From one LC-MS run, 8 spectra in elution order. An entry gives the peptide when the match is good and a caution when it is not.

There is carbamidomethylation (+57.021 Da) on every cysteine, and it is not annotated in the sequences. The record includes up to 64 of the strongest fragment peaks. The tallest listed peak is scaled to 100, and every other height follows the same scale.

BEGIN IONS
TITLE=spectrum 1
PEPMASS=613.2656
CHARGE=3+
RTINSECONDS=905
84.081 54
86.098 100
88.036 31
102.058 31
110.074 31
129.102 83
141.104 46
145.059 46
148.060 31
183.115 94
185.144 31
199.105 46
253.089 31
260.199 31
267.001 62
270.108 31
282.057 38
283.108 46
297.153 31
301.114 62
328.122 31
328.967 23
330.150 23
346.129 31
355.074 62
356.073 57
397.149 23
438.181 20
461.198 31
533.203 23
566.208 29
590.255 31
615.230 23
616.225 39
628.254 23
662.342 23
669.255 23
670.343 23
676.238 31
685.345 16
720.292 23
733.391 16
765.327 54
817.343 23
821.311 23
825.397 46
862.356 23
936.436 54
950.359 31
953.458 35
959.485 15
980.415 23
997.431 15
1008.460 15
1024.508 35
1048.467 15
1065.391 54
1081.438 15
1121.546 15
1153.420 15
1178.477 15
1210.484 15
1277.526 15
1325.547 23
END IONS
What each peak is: none made
Top candidate: none found

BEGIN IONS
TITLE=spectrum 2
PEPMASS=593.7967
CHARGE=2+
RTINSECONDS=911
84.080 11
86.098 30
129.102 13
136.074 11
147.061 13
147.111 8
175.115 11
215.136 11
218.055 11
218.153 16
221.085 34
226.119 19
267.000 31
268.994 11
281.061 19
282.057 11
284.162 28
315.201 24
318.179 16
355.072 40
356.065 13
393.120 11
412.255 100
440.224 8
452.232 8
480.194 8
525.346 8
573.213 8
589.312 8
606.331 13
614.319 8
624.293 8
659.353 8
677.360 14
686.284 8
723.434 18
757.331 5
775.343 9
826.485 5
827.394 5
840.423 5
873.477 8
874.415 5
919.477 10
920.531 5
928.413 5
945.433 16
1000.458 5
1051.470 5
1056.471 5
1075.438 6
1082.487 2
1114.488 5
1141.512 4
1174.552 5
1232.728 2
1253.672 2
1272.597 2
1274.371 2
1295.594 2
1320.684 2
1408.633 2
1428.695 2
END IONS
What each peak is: immonium K-NH3 (84.08), y1-H2O (129.10), y1 (147.11), y2 (218.15), y3 (315.20), y4 (412.26), b7-H2O (757.33), b7 (775.34)
Top candidate: MGTRDDVPPAK (confidence 65%)

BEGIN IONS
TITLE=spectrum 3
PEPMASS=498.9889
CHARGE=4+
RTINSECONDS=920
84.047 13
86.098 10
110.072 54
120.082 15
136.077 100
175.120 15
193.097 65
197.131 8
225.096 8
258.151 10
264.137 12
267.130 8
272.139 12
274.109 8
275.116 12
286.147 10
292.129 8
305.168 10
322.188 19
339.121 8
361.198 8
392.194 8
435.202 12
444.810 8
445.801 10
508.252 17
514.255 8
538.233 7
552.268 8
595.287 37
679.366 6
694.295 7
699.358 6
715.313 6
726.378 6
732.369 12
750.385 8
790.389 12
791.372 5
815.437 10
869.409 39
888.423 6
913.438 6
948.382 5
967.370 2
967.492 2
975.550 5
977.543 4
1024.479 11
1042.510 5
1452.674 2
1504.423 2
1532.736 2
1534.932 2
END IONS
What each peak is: immonium L/I (86.10), immonium H (110.07), immonium F (120.08), immonium Y (136.08), y1 (175.12), a2 (193.10), int(YQ-CO) (264.14), int(YQ) (292.13), y2 (322.19), y7^2 (435.20), y4 (508.25), y5 (595.29), y6-NH3 (715.31), y12-H2O^2 (732.37), y7 (869.41)
Top candidate: GYQYVLERDHHSGEFR (confidence 75%)

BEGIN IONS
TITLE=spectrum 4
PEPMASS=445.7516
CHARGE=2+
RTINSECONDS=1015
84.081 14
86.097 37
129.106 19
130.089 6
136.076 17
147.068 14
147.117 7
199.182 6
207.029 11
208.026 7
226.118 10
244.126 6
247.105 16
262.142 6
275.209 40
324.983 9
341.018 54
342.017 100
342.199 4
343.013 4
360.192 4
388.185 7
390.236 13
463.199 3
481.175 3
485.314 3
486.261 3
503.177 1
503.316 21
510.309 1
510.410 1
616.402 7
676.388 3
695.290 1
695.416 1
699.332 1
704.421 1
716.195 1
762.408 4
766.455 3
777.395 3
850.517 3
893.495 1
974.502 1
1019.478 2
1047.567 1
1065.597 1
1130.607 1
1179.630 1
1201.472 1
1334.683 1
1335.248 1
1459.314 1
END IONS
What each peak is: immonium K-NH3 (84.08), immonium L/I (86.10), immonium Y (136.08), a2 (247.11), y2 (275.21), int(LLD) (342.20), a3 (360.19), b3 (388.19), y3 (390.24), y4-H2O (485.31), y4 (503.32), y5 (616.40)
Top candidate: (pyro)-QYLLDKK (confidence 70%)

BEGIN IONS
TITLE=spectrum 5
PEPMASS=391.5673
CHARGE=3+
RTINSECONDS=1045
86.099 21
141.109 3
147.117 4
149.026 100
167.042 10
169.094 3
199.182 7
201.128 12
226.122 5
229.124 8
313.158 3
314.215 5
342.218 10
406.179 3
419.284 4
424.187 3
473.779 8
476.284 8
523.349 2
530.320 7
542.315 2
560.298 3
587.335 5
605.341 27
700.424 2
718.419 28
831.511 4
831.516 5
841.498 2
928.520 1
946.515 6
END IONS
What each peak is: none made
Top candidate: no confident match

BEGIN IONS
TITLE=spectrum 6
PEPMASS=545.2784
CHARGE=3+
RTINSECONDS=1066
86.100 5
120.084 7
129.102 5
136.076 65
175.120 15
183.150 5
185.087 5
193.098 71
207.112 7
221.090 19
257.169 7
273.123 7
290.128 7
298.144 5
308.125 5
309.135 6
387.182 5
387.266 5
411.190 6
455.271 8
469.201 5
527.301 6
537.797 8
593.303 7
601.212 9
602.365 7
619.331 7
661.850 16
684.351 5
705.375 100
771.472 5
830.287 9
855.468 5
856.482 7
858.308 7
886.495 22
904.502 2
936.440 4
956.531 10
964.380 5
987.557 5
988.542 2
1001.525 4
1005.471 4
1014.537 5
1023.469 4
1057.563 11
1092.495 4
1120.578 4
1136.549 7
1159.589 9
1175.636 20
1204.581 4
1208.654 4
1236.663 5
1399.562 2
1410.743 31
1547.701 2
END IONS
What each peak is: none made
Top candidate: no confident match

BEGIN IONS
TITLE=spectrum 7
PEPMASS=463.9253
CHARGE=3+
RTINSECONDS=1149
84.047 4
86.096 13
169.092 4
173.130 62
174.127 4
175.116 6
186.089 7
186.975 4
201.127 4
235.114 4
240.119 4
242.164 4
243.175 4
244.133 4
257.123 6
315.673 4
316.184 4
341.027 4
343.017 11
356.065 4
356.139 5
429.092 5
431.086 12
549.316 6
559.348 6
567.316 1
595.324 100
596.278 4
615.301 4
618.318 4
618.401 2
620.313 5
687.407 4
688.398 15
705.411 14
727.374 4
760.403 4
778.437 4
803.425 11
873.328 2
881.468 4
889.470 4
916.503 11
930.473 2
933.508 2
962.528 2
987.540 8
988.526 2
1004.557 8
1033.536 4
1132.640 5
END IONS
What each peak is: immonium L/I (86.10), a2 (173.13), y1 (175.12), b2 (201.13), int(GQA) (257.12), y10^2 (595.32), y5-NH3 (688.40), y5 (705.41), y6-NH3 (803.43), y7-NH3 (916.50), y7 (933.51), y8-NH3 (987.54), y8 (1004.56), y9 (1132.64)
Top candidate: SLGQAIDFINRR (confidence 85%)

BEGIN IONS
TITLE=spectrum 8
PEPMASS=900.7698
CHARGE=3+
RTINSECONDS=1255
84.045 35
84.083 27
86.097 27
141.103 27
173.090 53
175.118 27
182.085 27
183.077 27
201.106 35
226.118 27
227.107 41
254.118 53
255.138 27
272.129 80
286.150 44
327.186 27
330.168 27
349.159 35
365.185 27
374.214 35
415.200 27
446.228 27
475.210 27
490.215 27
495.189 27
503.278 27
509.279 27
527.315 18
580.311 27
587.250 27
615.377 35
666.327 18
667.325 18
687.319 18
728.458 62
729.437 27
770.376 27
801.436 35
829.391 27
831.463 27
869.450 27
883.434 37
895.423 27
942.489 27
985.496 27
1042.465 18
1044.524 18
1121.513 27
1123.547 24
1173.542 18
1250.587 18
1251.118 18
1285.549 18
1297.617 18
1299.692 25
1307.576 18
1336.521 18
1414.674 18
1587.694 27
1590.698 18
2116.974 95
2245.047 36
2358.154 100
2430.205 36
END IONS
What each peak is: none made
Top candidate: no reliable match

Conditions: Source organism: Bos taurus. The study maps glucose uptake, transport and metabolism across regions of ex vivo cultured bovine lenses, using MALDI imaging of stable isotope-labelled glucose metabolites over incubation times. A gel-based proteomics arm detects glucose transporters (GLUTs) in micro-dissected epithelium and fibre cell regions of fresh lenses. Cleaved with trypsin. Tandem mass spectra were obtained on TripleTOF 5600.